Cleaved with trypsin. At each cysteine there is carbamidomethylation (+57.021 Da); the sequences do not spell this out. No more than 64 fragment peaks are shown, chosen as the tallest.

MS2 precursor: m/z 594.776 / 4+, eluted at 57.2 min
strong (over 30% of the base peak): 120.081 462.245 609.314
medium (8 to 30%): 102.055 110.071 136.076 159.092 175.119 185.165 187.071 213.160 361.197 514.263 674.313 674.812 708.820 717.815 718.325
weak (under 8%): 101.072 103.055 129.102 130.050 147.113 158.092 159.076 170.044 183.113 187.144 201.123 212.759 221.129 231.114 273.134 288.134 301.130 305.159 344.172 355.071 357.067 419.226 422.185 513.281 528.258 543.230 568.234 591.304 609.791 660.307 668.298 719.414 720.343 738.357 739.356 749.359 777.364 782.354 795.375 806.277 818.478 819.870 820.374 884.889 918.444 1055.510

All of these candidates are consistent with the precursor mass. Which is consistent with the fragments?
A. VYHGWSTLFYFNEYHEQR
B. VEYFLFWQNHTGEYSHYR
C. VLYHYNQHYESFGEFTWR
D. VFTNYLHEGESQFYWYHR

C, that is, VLYHYNQHYESFGEFTWR. For the b and y ions, the match counts are 1 for A, 1 for B, 16 for C and 2 for D.

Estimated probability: 0.99
Identified fragments:
* 101.07 = imm(Q)
* 102.06 = imm(E)
* 110.07 = imm(H)
* 120.08 = imm(F)
* 136.08 = imm(Y)
* 158.09 = y1-NH3
* 159.08 = int GE-CO
* 159.09 = imm(W)
* 175.12 = y1
* 185.17 = a2
* 187.07 = int GE
* 213.16 = b2
* 273.13 = int YH-CO
* 288.13 = int TW
* 301.13 = int YH
* 305.16 = y4++
* 344.17 = y2-NH3
* 361.20 = y2
* 462.25 = y3
* 513.28 = b4
* 528.26 = b8++
* 543.23 = int HYNQ
* 591.30 = y4-H2O
* 609.31 = y4
* 609.79 = b9++
* 674.31 = b10++
* 674.81 = b10++ isotope
* 708.82 = b11-H2O++
* 717.82 = b11++
* 720.34 = y5-H2O
* 738.36 = y5
* 777.36 = y6-H2O
* 782.35 = b12-H2O++
* 795.38 = y6
* 819.87 = b13++
* 918.44 = b7
* 1055.51 = b8